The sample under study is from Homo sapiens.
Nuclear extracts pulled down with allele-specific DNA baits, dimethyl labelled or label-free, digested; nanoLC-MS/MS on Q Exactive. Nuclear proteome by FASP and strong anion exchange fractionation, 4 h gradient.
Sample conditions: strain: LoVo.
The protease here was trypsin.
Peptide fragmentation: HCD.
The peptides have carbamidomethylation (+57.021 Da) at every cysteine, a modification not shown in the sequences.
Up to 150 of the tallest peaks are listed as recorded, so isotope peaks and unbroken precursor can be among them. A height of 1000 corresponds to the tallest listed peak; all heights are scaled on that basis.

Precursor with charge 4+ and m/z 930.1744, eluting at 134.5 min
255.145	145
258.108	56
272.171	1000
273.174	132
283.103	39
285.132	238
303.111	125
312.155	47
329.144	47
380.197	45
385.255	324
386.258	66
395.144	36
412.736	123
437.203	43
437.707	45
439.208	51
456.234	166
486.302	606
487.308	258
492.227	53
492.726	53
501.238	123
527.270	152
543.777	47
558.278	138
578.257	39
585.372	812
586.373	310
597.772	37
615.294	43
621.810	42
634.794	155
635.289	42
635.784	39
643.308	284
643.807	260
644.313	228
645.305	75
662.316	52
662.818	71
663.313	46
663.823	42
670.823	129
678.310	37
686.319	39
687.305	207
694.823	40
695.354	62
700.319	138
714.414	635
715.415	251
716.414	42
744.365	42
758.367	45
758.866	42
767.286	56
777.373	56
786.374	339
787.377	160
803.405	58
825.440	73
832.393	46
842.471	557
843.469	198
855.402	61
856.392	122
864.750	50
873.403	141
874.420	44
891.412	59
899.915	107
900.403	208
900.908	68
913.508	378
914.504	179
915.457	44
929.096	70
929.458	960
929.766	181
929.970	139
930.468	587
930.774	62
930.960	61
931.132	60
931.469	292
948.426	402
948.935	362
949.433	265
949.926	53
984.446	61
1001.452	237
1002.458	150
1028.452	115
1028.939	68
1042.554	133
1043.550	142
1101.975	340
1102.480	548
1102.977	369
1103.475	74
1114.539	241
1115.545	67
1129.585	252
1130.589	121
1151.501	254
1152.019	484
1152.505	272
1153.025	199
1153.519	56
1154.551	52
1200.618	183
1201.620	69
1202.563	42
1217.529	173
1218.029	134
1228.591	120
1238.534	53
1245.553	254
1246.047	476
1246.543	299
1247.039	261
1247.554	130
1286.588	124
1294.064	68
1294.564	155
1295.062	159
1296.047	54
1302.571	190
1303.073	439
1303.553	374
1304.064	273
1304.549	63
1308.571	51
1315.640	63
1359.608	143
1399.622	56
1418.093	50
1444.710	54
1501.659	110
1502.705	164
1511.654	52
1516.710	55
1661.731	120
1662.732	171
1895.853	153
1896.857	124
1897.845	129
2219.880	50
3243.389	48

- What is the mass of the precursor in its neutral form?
  The m/z less the proton mass (1.00728), all multiplied by 4, is 3716.668 Da.

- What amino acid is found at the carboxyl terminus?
  The residue is arginine (R).

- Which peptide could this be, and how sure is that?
  [Carbamyl]-FHKACVSQLNGMVFCPHCGEDASEAQEVTIPR
Probability correct: 98%

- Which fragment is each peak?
  272.171 = y2; 385.255 = y3; 486.302 = y4; 585.372 = y5; 714.414 = y6; 842.471 = y7; 913.508 = y8; 1042.554 = y9; 1129.585 = y10; 1200.618 = y11; 1315.640 = y12; 1444.710 = y13; 1661.731 = y15; 899.915 = y16++; 1895.853 = y17; 948.426 = y17++; 1028.452 = y18++; 1101.975 = y19++; 1151.501 = y20++; 1245.553 = y22++; 1302.571 = y23++; 456.234 = b3; 527.270 = b4; 687.305 = b5; 786.374 = b6; 873.403 = b7; 437.203 = b7++; 1001.452 = b8; 501.238 = b8++; 1114.539 = b9; 1228.591 = b10; 643.308 = b11++; 758.367 = b13++; 686.319 = b17+++; 255.145 = y2-NH3; 825.440 = y7-NH3; 412.736 = y7-H2O++; 1294.064 = y23-NH3++; 439.208 = b3-NH3; 855.402 = b7-H2O; 856.392 = b7-NH3; 984.446 = b8-NH3; 492.227 = b8-H2O++; 634.794 = b11-NH3++; 1399.622 = b12-NH3; 700.319 = b12-NH3++; 258.108 = int QE; 303.111 = int NGM; 329.144 = int EAQ; 273.174 = y2 M+1; 386.258 = y3 M+1; 437.707 = b7++ M+1; 487.308 = y4 M+1; 492.726 = b8-H2O++ M+1; 586.373 = y5 M+1; 643.807 = b11++ M+1; 644.313 = b11++ M+2; 715.415 = y6 M+1; 716.414 = y6 M+2; 758.866 = b13++ M+1; 787.377 = b6 M+1; 843.469 = y7 M+1; 914.504 = y8 M+1; 948.935 = y17++ M+1; 949.433 = y17++ M+2; 949.926 = y17++ M+3; 1002.458 = b8 M+1; 1043.550 = y9 M+1; 1102.480 = y19++ M+1; 1102.977 = y19++ M+2; 1103.475 = y19++ M+3; 1115.545 = b9 M+1; 1130.589 = y10 M+1; 1201.620 = y11 M+1; 1246.047 = y22++ M+1; 1246.543 = y22++ M+2; 1247.039 = y22++ M+3; 1294.564 = y23-NH3++ M+1; 1295.062 = y23-NH3++ M+2; 1303.073 = y23++ M+1; 1662.732 = y15 M+1; 1896.857 = y17 M+1; 1897.845 = y17 M+2

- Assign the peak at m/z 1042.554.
  It is y9 at m/z 1042.554: the last 9 residues (EAQEVTIPR), charge 1+.

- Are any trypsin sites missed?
  missed=1; after K3.

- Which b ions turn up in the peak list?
  b3, b4, b5, b6, b7, b8, b9, b10, b11, b13 and b17.